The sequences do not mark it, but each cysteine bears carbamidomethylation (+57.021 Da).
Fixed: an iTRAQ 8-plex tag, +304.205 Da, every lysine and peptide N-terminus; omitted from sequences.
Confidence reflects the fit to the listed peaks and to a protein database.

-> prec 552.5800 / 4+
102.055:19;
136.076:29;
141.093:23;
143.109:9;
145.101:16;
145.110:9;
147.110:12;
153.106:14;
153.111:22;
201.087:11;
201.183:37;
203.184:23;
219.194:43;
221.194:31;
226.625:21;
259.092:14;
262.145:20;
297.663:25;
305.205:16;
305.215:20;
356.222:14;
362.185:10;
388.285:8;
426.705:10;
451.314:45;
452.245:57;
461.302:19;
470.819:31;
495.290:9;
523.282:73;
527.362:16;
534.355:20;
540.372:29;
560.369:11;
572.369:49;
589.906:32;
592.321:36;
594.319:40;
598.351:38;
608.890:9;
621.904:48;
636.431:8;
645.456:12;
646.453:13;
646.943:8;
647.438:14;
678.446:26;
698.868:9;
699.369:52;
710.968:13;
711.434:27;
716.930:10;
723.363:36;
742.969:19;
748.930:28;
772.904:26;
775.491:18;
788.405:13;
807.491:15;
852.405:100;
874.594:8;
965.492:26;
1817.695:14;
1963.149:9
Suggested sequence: M(ox)AAEEIVKLM(ox)K [99%]
Elemental formula: C76[13C]21H171N22[15N]3O27S2 | Calculated monoisotopic mass: 2206.2833 Da | Explained intensity: 58% | Bond coverage: 10 of 10 | Precursor neutral mass: 2206.291 Da
Interpreted peaks:
- 102.06: E immonium
- 201.09: internal-AE
- 259.09: internal-EE
- 305.22: tag ion
- 356.22: y(3)++
- 451.31: y(1)
- 452.25: b(1)
- 495.29: a(2)
- 523.28: b(2)
- 534.36: y(2)-CH4SO
- 540.37: y(4)-CH4SO++
- 572.37: y(4)++
- 589.91: y(5)-CH4SO++
- 594.32: b(3)
- 598.35: y(2)
- 621.90: y(5)++
- 645.46: internal-IVK
- 646.45: y(6)-CH4SO++
- 646.94: y(6)-CH4SO++ isotope
- 647.44: y(3)-CH4SO
- 678.45: y(6)++
- 710.97: y(7)-CH4SO++
- 711.43: y(3)
- 723.36: b(4)
- 742.97: y(7)++
- 748.93: b(8)++
- 775.49: y(8)-CH4SO++
- 788.41: b(5)-CH4SO
- 807.49: y(8)++
- 852.41: b(5)
- 965.49: b(6)

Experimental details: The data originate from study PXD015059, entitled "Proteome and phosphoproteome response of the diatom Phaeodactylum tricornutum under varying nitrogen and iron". The specimen is from Phaeodactylum tricornutum. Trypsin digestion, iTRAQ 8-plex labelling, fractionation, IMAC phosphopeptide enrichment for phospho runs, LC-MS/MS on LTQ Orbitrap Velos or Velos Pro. Spectra from LTQ Orbitrap Velos.